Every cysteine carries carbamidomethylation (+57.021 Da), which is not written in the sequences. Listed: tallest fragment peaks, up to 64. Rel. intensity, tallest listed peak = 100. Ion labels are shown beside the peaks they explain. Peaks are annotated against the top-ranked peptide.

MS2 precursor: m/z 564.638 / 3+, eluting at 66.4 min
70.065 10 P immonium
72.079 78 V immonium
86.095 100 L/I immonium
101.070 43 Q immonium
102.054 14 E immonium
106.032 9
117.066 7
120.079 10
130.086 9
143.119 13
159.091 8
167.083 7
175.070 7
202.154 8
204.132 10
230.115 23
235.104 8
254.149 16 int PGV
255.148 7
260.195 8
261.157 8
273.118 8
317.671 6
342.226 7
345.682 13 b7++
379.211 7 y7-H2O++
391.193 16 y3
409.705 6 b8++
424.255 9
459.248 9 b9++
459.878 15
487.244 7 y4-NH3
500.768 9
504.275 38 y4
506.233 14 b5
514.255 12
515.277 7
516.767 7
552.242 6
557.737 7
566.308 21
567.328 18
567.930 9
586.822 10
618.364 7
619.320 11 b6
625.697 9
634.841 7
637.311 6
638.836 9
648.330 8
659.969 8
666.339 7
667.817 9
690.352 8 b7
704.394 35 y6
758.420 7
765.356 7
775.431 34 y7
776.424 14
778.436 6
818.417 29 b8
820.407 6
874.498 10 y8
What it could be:
* DHPGVLAQVASILSER, 0.99
Modifications: none; Calculated mass: 1690.9002 Da; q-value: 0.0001; Residues the ladder does not order: D1-V5, S11-I12, S14-R16

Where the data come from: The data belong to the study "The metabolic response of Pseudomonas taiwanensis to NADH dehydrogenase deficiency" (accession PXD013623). The sample under study is from Pseudomonas taiwanensis. Sample conditions: strain: VLB120; material: cells. The enzyme used for digestion was trypsin. The peptides were measured on 6550 iFunnel Q-TOF LC/MS.